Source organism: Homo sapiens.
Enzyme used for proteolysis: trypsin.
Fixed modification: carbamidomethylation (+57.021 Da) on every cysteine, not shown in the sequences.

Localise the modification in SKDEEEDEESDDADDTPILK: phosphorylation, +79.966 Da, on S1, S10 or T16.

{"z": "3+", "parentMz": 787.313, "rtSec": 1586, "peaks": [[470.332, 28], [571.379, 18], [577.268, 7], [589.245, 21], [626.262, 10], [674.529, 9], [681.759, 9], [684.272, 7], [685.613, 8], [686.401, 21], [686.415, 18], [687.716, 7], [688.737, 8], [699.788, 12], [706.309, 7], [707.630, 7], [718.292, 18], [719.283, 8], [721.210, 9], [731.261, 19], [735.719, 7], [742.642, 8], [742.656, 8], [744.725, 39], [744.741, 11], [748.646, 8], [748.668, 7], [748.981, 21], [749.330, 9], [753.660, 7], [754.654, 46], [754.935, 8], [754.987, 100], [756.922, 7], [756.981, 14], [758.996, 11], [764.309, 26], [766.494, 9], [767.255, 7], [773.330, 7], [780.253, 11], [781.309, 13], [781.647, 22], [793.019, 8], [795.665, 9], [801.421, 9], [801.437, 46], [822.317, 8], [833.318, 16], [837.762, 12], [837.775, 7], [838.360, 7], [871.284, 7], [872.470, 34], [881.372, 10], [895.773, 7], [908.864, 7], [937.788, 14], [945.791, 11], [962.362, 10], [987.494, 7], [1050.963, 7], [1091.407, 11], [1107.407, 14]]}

Modification at S10 explains b12++ at 744.725, y7+ at 801.437 and y8+ at 872.470; modification at T16 does not. Localization to S10 is in line with b5+ at 589.245, b6+ at 718.292 and y13++ at 764.309; localization to S1 is not. With the modification at S10, the peptide reads SKDEEEDEES(+79.97)DDADDTPILK.

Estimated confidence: 99%
Peak annotations: 754.987 is p-H3PO4+++ 13C, 754.654 is p-H3PO4+++, 801.437 is y7+, 744.725 is b12++, 872.470 is y8+, 470.332 is y4+, 764.309 is y13++, 781.647 is p-NH3+++, 589.245 is b5+, 731.261 is b13-H3PO4++, 571.379 is y5+, 686.415 is y6+, 718.292 is b6+, 833.318 is b7+, 1107.407 is b19++, 781.309 is p-H2O+++, 699.788 is y12++, 837.762 is b14++, 1091.407 is b9+, 780.253 is b13++, 945.791 is b16++, 626.262 is y11-H2O++, 962.362 is b8+, 987.494 is y9+, 735.719 is b12-H2O++